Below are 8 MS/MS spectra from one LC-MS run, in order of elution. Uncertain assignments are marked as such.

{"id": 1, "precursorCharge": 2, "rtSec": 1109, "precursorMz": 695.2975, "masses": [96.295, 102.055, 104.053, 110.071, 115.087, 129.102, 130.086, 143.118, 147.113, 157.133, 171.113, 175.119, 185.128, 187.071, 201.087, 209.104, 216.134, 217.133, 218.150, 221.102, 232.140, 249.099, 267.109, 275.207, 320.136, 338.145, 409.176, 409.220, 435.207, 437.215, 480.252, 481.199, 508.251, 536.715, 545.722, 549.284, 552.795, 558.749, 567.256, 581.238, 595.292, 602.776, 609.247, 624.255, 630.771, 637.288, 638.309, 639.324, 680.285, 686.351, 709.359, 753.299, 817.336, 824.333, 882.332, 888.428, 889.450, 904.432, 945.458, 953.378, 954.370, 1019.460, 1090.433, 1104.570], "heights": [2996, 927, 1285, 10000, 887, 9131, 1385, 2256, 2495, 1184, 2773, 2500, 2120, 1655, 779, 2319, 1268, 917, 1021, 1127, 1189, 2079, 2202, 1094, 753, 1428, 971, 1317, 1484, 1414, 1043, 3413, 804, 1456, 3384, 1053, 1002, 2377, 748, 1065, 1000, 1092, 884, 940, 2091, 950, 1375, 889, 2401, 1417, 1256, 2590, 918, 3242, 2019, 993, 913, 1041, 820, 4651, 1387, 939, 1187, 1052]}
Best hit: VAEHAEIC[Glutathione]GR (good)
PTMs: glutathionylation on C8; Mass error: -0.6 ppm; Bond coverage: 7 of 9; Species: Escherichia coli
What each peak is:
- E immonium, 102.06
- H immonium, 110.07
- a2+, 143.12
- b2+, 171.11
- y1+, 175.12
- y2+, 232.14
- int AEH-H2O, 320.14
- int AEH, 338.15
- a4+, 409.22
- b4+, 437.22
- a5+, 480.25
- b5+, 508.25
- y7-H2O++, 536.72
- y7++, 545.72
- b6+, 637.29
- y4+, 753.30
- y5+, 882.33
- y6+, 953.38
- y7+, 1090.43

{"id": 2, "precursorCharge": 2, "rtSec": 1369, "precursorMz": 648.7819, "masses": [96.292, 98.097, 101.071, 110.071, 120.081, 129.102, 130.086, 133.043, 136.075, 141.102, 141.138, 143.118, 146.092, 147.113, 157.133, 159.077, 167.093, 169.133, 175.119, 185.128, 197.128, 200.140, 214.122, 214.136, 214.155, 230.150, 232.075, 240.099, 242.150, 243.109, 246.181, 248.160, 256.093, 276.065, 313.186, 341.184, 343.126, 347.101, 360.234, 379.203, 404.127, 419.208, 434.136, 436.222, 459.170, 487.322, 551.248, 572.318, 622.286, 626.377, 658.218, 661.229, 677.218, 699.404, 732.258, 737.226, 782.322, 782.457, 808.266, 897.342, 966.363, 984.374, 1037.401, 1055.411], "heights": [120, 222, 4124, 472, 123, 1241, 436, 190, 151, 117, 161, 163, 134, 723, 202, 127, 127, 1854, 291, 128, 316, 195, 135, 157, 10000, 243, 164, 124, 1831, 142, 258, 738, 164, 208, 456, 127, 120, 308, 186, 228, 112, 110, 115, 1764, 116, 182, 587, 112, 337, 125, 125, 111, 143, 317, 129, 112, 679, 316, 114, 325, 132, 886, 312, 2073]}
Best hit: [Carbamidomethyl]-AIASDC[Carbamidomethyl]ADGMTK (fair)
What each peak is:
- a1+, 101.07
- y1-H2O+, 129.10
- y1-NH3+, 130.09
- C(cam) immonium, 133.04
- y1+, 147.11
- int IA-CO, 157.13
- int AS, 159.08
- int IA, 185.13
- a2+, 214.16
- y2-H2O+, 230.15
- int C[Carbamidomethyl]A, 232.08
- b2+, 242.15
- y2+, 248.16
- int DC[Carbamidomethyl], 276.07
- b3+, 313.19
- int DC[Carbamidomethyl]A, 347.10
- y3+, 379.20
- int ASDC[Carbamidomethyl], 434.14
- y4+, 436.22
- y5+, 551.25
- y6+, 622.29
- y7+, 782.32
- y8+, 897.34
- y9-H2O+, 966.36
- y9+, 984.37
- y10-H2O+, 1037.40
- y10+, 1055.41

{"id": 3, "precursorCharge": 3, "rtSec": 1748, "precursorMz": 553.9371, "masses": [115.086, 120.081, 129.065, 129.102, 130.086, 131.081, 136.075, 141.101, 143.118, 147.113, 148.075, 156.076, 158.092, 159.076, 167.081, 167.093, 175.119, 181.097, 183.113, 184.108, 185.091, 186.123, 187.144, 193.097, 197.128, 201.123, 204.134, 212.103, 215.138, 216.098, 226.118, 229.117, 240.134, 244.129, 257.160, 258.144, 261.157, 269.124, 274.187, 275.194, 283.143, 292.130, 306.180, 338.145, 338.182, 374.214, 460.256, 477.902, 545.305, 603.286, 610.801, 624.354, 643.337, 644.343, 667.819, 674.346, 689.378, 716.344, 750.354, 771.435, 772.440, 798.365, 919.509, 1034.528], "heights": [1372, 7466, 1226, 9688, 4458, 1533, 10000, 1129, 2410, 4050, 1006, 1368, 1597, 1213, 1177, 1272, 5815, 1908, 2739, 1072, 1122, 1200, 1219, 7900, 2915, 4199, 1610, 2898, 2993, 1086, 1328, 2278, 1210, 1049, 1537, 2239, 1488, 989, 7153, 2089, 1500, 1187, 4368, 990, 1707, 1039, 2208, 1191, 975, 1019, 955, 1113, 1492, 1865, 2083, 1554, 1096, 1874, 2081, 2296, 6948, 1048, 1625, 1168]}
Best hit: IDPNGEN[Deamidated]DRYPLQK (good)
PTMs: deamidation on N7; Mass error: -0.3 ppm; Bond coverage: 6 of 13; Species: Escherichia coli
What each peak is:
- y1-H2O+, 129.10
- y1-NH3+, 130.09
- Y immonium, 136.08
- y1+, 147.11
- a2+, 201.12
- b2+, 229.12
- y2-H2O+, 257.16
- y2-NH3+, 258.14
- int PNG, 269.12
- y7++, 460.26
- y12+++, 477.90
- y10++, 610.80
- y11++, 667.82
- y12++, 716.34
- y7+, 919.51
- y8+, 1034.53

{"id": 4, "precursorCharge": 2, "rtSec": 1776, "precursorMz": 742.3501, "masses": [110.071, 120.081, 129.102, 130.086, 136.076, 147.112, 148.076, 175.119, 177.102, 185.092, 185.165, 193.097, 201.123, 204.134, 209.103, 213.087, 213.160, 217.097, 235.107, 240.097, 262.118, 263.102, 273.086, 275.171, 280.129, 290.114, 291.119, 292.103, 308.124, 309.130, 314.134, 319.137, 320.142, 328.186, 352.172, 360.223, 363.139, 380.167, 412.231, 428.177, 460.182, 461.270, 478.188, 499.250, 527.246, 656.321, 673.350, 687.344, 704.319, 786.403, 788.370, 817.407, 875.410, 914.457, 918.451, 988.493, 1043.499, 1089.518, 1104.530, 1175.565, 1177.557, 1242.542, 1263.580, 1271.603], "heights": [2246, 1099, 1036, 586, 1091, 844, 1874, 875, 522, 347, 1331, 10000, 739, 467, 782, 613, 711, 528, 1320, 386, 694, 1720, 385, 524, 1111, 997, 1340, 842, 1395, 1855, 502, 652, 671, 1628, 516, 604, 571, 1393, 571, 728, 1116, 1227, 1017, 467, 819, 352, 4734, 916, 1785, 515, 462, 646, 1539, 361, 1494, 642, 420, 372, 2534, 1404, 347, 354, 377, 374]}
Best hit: GNHAWTLPEESSR (firm)
PTMs: none; Mass error: +0.3 ppm; Bond coverage: 6 of 12; Species: Escherichia coli
What each peak is:
- H immonium, 110.07
- y1+, 175.12
- b3-H2O+, 291.12
- b3-NH3+, 292.10
- b3+, 309.13
- a4+, 352.17
- b4-NH3+, 363.14
- b4+, 380.17
- y6+, 704.32
- y7+, 817.41
- y8+, 918.45
- y9+, 1104.53
- y10+, 1175.57

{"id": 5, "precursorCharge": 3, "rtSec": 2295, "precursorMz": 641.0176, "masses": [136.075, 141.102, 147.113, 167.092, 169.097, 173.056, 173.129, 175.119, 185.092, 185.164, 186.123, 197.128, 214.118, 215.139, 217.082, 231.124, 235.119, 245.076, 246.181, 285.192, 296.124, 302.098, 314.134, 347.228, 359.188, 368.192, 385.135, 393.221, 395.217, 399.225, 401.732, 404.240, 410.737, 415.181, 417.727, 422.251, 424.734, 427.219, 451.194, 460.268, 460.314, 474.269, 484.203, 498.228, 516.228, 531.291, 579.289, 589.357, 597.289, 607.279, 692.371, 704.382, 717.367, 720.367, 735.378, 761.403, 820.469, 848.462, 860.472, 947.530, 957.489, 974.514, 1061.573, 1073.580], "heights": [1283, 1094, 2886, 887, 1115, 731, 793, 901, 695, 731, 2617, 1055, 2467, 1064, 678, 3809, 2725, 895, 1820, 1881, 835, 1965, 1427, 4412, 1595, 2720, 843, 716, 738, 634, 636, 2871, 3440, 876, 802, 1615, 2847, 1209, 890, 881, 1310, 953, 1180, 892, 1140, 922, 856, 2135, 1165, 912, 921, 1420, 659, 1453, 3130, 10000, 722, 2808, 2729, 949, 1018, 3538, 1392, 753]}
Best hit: [Carbamidomethyl]-VKHPSEIVNVGDEITVK (tentative) / VK[Carbamidomethyl]HPSEIVNVGDEITVK (speculative) / VKH[Carbamidomethyl]PSEIVNVGDEITVK (speculative)
The peaks do not settle the modification site.
What each peak is for the first candidate:
- y1+, 147.11
- int GD, 173.06
- int PS, 185.09
- int VN-CO, 186.12
- int IT-H2O, 197.13
- int VN, 214.12
- int IT, 215.14
- int SE, 217.08
- int HP, 235.12
- int DE, 245.08
- y2+, 246.18
- b2+, 285.19
- int PSE-H2O, 296.12
- int GDE, 302.10
- int PSE, 314.13
- y3+, 347.23
- b6-H2O++, 359.19
- b6++, 368.19
- b3-H2O+, 404.24
- int GDEI, 415.18
- b3+, 422.25
- b7++, 424.73
- int PSEI, 427.22
- int HPSE, 451.19
- y4+, 460.31
- b8++, 474.27
- b9++, 531.29
- y5+, 589.36
- y6+, 704.38
- b6-H2O+, 717.37
- b6+, 735.38
- y7+, 761.40
- a7+, 820.47
- b7+, 848.46
- y8+, 860.47
- b8+, 947.53
- y9-NH3+, 957.49
- y9+, 974.51
- b9+, 1061.57
- y10+, 1073.58

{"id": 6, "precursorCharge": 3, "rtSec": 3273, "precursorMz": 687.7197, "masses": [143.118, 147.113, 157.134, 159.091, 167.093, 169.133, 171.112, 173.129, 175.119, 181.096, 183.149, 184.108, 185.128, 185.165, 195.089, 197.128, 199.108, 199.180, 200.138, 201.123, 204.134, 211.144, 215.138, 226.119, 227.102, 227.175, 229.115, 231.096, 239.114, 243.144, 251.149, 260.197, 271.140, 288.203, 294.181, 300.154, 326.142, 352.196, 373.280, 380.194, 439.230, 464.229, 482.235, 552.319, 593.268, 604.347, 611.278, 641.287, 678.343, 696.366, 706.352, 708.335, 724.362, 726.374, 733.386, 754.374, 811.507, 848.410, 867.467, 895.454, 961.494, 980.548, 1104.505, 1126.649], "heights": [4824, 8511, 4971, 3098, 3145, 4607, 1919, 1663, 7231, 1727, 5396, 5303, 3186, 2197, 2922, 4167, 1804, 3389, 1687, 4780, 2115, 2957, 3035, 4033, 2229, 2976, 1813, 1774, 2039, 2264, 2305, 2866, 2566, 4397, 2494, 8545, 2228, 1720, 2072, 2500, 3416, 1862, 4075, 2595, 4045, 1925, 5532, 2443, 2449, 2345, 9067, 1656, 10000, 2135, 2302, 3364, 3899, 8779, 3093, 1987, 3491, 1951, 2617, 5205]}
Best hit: IEHGSSLPISDLSTHIILK selected as M+1 (good)
PTMs: none; Bond coverage: 8 of 18; Species: Escherichia coli
What each peak is:
- y1+, 147.11
- a2+, 215.14
- y2+, 260.20
- a3+, 352.20
- y3+, 373.28
- b3+, 380.19
- int LSTH, 439.23
- b6-H2O+, 593.27
- b6+, 611.28
- a7+, 696.37
- b7-H2O+, 706.35
- b7+, 724.36
- y7+, 811.51
- y10+, 1126.65

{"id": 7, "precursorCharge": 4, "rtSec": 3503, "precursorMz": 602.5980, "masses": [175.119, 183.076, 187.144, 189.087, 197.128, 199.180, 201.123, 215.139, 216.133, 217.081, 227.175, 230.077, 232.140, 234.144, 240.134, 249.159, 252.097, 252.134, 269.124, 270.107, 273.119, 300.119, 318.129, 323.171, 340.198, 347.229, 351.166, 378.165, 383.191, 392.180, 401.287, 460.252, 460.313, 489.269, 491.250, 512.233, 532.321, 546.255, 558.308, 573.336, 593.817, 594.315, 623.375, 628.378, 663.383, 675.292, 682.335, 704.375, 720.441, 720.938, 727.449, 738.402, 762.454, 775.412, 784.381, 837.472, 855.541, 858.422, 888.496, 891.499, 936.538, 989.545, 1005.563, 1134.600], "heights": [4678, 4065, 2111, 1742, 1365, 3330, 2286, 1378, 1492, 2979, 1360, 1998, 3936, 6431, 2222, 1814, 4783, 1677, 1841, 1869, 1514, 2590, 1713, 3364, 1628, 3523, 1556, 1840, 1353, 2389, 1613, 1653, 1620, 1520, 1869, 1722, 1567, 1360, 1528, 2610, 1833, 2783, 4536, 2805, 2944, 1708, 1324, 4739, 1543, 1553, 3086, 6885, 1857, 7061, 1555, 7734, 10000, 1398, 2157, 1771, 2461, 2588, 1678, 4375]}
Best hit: LLDNAAADLAAISGQKPLITK[Carbamidomethyl]AR (speculative)
What each peak is:
- y1+, 175.12
- a2+, 199.18
- b2+, 227.18
- y4+, 532.32
- y11++, 628.38
- y13++, 720.44
- y13++ iso1, 720.94
- b8+, 784.38
- y7+, 855.54

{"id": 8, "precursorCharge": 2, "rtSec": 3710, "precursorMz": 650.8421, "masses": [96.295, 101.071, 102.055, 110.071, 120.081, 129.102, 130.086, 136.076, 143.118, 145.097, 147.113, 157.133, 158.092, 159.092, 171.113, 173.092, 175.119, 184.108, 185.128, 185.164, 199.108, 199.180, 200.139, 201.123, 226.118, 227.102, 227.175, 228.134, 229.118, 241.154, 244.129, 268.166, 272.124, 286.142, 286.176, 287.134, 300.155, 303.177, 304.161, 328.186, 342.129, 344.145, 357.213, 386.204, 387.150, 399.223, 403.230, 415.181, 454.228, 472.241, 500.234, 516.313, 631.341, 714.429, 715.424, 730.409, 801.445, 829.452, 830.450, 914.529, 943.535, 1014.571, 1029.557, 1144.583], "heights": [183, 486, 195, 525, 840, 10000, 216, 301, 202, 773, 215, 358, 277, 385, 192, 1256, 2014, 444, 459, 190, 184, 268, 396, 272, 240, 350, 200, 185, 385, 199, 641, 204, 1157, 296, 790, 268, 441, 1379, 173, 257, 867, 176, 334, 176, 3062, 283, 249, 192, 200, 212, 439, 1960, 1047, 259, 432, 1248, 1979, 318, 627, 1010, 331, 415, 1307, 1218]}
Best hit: [Carbamidomethyl]-VDDLAVDLVER (good)
PTMs: carbamidomethylation on the N-terminus; Mass error: +2.0 ppm; Bond coverage: 10 of 10; Species: Escherichia coli
What each peak is:
- E immonium, 102.06
- a1+, 129.10
- int AV-CO, 143.12
- int LA-CO, 157.13
- y1-NH3+, 158.09
- int AV, 171.11
- y1+, 175.12
- int LA, 185.13
- int DL-CO, 201.12
- int DL, 229.12
- a2+, 244.13
- b2+, 272.12
- int AVD, 286.14
- y2-NH3+, 287.13
- int DLA, 300.16
- y2+, 304.16
- int VDL, 328.19
- int DDL, 344.15
- y3-NH3+, 386.20
- b3+, 387.15
- int DLAV, 399.22
- y3+, 403.23
- int DDLA, 415.18
- a4+, 472.24
- b4+, 500.23
- y4+, 516.31
- y5+, 631.34
- y6+, 730.41
- y7+, 801.45
- y8+, 914.53
- y9+, 1029.56
- y10+, 1144.58

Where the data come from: The specimen is from Escherichia coli. Peptides were generated by digestion with trypsin. Precursors were fragmented using HCD; instrument: Q Exactive.